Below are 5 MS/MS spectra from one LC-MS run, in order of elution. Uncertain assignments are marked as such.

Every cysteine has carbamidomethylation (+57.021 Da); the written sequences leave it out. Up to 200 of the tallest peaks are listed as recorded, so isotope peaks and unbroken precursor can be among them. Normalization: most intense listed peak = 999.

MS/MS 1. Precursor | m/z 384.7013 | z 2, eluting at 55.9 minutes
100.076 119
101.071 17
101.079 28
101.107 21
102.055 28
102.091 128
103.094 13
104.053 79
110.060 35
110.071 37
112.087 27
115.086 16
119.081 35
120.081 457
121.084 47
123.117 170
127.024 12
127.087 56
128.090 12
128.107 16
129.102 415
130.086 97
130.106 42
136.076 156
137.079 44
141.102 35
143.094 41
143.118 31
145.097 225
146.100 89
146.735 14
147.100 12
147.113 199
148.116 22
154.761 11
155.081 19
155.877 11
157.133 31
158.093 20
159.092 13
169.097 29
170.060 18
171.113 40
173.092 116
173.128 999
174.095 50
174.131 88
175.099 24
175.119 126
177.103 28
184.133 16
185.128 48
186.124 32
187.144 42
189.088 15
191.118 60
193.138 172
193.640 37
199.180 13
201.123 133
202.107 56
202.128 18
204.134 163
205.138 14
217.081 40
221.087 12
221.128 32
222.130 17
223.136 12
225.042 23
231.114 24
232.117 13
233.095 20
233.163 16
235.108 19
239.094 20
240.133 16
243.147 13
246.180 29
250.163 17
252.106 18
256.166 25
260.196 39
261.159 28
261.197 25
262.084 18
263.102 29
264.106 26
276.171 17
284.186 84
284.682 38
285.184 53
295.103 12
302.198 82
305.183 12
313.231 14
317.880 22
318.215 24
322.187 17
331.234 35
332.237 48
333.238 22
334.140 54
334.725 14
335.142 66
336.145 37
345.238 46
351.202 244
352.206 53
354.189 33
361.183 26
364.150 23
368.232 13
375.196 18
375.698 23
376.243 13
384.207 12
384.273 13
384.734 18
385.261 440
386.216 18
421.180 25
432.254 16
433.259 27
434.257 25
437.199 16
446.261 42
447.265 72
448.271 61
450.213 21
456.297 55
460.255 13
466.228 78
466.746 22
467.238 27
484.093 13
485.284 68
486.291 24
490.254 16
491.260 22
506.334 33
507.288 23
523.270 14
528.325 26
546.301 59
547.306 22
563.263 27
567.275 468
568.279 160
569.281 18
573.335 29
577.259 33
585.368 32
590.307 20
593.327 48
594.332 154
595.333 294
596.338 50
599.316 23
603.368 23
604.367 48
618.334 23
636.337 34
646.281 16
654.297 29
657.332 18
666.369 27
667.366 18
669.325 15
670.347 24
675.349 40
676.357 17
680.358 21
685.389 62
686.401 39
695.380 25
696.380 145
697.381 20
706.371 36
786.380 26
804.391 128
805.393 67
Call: SLTDFGK via the M+1 peak, near certain
Formula: C34H54N8O12; Bonds covered: 6 of 6; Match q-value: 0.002
Peak assignments: 101.107 is immonium K | 120.081 is immonium F | 121.084 is immonium F iso1 | 129.102 is y1-18 | 130.086 is y1-17 | 130.106 is y1-18 iso1 | 147.113 is y1 | 148.116 is y1 iso1 | 173.128 is a2 | 174.131 is a2 iso1 | 186.124 is y2-18 | 201.123 is b2 | 202.128 is b2 iso1 | 204.134 is y2 | 205.138 is y2 iso1 | 351.202 is y3 | 352.206 is y3 iso1 | 364.150 is int. TDF | 375.196 is precursor-18^2 | 375.698 is precursor-18^2 iso1 | 466.228 is y4 | 567.275 is y5 | 568.279 is y5 iso1 | 569.281 is y5 iso2 | 680.358 is y6

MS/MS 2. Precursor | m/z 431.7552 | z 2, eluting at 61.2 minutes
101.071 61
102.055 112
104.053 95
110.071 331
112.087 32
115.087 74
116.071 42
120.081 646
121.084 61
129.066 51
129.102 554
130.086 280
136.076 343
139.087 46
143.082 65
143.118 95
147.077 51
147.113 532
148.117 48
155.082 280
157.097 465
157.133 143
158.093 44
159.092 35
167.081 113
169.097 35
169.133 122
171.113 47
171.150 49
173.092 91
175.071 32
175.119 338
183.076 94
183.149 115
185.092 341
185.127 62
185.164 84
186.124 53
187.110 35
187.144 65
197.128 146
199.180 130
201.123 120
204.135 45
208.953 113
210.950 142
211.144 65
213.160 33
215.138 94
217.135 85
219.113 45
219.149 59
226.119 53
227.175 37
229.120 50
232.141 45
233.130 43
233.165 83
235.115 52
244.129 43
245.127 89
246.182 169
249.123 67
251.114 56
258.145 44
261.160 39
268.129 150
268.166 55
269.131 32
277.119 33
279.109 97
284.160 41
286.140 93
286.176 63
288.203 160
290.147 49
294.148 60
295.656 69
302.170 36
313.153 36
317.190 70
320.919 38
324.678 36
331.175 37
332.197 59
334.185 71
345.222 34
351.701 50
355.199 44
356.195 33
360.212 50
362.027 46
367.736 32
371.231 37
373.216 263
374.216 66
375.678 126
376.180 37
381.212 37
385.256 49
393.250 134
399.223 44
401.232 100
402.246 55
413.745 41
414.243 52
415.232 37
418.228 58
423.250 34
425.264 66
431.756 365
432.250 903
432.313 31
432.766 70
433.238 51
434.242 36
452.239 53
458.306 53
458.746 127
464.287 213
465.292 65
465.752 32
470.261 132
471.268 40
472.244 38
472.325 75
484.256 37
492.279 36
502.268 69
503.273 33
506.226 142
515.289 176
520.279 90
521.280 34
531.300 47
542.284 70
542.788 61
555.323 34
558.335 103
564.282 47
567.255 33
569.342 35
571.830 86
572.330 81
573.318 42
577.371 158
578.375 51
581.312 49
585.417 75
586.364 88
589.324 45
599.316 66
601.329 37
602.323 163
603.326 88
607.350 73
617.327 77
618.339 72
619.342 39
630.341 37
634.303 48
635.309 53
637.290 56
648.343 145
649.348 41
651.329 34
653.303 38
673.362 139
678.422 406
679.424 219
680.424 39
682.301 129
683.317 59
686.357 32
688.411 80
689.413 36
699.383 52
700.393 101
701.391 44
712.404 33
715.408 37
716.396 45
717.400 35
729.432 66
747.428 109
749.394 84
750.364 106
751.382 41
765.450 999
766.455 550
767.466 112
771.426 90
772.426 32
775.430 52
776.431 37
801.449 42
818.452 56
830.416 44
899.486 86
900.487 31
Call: PSTIAFVK, near certain
Formula: C41H67N9O11; Precursor error: -0.2 ppm; Bonds covered: 7 of 7; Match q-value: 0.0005
Peak assignments: 120.081 is immonium F | 121.084 is immonium F iso1 | 129.102 is y1-18 | 130.086 is y1-17 | 147.113 is y1 | 148.117 is y1 iso1 | 157.097 is a2 | 167.081 is b2-18 | 185.092 is b2 | 246.182 is y2 | 258.145 is a3 | 268.129 is b3-18 | 268.166 is int. TIA-18 | 269.131 is b3-18 iso1 | 284.160 is int. STI-18 | 286.140 is b3 | 286.176 is int. TIA | 302.170 is int. STI | 332.197 is int. IAF | 371.231 is a4 | 381.212 is b4-18 | 393.250 is y3 | 399.223 is b4 | 431.756 is precursor^2 | 464.287 is y4 | 465.292 is y4 iso1 | 470.261 is b5 | 471.268 is b5 iso1 | 577.371 is y5 | 578.375 is y5 iso1 | 599.316 is b6-18 | 617.327 is b6 | 678.422 is y6 | 679.424 is y6 iso1 | 680.424 is y6 iso2 | 716.396 is b7 | 717.400 is b7 iso1 | 765.450 is y7 | 766.455 is y7 iso1

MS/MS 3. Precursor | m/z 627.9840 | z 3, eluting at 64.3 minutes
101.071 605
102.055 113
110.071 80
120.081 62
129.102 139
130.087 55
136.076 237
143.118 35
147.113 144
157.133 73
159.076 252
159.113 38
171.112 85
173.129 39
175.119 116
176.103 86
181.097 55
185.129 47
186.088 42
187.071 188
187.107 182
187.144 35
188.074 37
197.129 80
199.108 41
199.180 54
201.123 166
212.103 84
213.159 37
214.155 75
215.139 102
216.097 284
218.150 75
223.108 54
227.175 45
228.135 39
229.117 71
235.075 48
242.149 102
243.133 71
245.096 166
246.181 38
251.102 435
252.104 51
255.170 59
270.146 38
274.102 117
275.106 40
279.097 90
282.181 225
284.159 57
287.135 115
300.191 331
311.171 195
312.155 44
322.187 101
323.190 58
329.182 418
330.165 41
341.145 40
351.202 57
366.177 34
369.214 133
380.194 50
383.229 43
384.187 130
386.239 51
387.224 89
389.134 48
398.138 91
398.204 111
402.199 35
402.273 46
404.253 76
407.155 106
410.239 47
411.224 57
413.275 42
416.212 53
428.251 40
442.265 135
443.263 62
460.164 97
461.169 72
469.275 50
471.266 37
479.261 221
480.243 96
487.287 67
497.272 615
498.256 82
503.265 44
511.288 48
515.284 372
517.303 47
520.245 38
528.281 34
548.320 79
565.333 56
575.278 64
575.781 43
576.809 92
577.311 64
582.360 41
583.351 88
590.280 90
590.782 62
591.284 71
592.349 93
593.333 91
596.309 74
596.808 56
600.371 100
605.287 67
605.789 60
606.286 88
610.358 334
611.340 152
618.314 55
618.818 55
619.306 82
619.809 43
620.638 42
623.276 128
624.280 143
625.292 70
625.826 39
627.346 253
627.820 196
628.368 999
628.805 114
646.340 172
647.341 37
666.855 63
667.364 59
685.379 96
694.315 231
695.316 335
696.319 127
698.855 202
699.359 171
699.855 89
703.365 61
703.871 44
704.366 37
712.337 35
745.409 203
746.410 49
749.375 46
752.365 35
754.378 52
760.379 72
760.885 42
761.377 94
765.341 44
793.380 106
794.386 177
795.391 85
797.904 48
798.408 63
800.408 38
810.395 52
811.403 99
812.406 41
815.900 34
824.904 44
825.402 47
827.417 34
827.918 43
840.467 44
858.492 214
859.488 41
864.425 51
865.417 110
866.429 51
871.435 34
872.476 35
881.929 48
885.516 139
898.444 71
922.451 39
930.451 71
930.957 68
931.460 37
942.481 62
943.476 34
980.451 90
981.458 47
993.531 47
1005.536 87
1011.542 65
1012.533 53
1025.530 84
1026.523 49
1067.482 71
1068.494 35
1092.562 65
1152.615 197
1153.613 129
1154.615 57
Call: TGQPTPM[+15.9949]PIAADHPLYR via the M+1 peak, very likely
Formula: C83H129N23O25S; Bonds covered: 12 of 16; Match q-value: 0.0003
Peak assignments: 101.071 is immonium Q | 110.071 is immonium H | 136.076 is immonium Y | 159.076 is b2 | 175.119 is y1 | 287.135 is b3 | 366.177 is b4-18 | 384.187 is b4 | 528.281 is y9^2 | 548.320 is y4 | 576.809 is y10^2 | 577.311 is y10^2 iso1 | 666.855 is y12-64^2 | 685.379 is y5 | 698.855 is y12^2 | 699.359 is y12^2 iso1 | 699.855 is y12^2 iso2 | 749.375 is y13^2 | 797.904 is y14^2 | 798.408 is y14^2 iso1 | 800.408 is y6 | 871.435 is y7 | 881.929 is y16-17^2 | 942.481 is y8 | 943.476 is y8 iso1 | 1152.615 is y10 | 1153.613 is y10 iso1 | 1154.615 is y10 iso2

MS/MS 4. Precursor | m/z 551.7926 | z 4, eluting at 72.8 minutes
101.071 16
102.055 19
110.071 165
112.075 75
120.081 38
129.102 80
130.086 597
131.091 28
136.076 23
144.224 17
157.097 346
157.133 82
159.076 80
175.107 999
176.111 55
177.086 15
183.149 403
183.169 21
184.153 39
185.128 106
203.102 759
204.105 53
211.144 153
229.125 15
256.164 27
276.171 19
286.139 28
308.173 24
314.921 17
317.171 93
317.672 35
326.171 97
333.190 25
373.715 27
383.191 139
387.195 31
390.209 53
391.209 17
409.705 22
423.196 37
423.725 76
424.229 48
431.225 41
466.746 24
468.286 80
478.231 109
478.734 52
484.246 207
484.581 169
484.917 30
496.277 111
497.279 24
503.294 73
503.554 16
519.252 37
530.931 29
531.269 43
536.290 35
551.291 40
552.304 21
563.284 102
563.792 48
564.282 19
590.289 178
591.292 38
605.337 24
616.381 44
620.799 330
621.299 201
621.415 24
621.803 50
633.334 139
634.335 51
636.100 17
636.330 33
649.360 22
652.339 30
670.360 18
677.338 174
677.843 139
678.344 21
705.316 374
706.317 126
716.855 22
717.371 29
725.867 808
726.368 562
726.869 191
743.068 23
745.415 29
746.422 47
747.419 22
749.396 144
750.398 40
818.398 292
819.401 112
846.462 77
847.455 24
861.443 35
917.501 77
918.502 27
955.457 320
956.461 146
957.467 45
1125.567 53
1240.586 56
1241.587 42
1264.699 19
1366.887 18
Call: FKGVTLHGVTESTPPSNYIR via the M+1 peak, toss-up
Peak assignments: 102.055 is immonium E | 110.071 is immonium H | 120.081 is immonium F | 136.076 is immonium Y | 276.171 is b2 | 333.190 is b3 | 423.725 is y7^2 | 424.229 is y7^2 iso1 | 652.339 is y5 | 670.360 is b13-18^2 | 749.396 is y6 | 750.398 is y6 iso1 | 846.462 is y7

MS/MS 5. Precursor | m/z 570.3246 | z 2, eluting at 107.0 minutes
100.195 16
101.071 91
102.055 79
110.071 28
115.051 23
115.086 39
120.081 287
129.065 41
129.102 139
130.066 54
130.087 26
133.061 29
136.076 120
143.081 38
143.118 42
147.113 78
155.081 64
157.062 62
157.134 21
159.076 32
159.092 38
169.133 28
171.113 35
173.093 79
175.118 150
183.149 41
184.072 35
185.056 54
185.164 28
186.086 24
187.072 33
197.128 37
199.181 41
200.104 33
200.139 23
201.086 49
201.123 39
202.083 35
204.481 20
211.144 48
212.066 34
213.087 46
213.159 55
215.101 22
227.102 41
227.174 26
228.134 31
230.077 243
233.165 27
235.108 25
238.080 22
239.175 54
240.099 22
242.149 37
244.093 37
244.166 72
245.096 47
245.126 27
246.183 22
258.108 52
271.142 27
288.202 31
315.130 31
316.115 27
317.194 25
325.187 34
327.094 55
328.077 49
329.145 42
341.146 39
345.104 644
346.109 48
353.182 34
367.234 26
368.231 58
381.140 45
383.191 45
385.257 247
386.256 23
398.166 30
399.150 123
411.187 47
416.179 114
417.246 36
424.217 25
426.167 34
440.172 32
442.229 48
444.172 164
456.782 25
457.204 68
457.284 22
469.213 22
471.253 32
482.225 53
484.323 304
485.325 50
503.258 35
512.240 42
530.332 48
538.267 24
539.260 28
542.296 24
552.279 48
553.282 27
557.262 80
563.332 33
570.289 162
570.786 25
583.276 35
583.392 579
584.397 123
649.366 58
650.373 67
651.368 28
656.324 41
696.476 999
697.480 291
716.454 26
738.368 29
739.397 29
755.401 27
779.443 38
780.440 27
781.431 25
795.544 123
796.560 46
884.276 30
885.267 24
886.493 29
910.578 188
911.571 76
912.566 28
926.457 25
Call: N[+0.9840]NDVLVVPIR, toss-up; or NN[+0.9840]DVLVVPIR, toss-up
The site of the modification is ambiguous.
Peak assignments (best match): 169.133 is int. VP-28 | 175.118 is y1 | 183.149 is int. PI-28 | 185.164 is int. VL-28 | 197.128 is int. VP | 202.083 is a2 | 211.144 is int. PI | 212.066 is b2-18 | 213.159 is int. VL | 215.101 is int. DV | 230.077 is b2 | 288.202 is y2 | 327.094 is b3-18 | 328.077 is b3-17 | 329.145 is int. NDV | 345.104 is b3 | 346.109 is b3 iso1 | 368.231 is y3-17 | 385.257 is y3 | 416.179 is a4 | 442.229 is int. NDVL | 444.172 is b4 | 484.323 is y4 | 485.325 is y4 iso1 | 557.262 is b5 | 583.392 is y5 | 584.397 is y5 iso1 | 656.324 is b6 | 696.476 is y6 | 697.480 is y6 iso1 | 738.368 is b7-17 | 795.544 is y7 | 910.578 is y8

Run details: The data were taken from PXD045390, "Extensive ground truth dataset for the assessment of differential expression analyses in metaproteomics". The proteins had been digested by trypsin. Spectra were acquired by HCD fragmentation; the instrument was Orbitrap Exploris 480.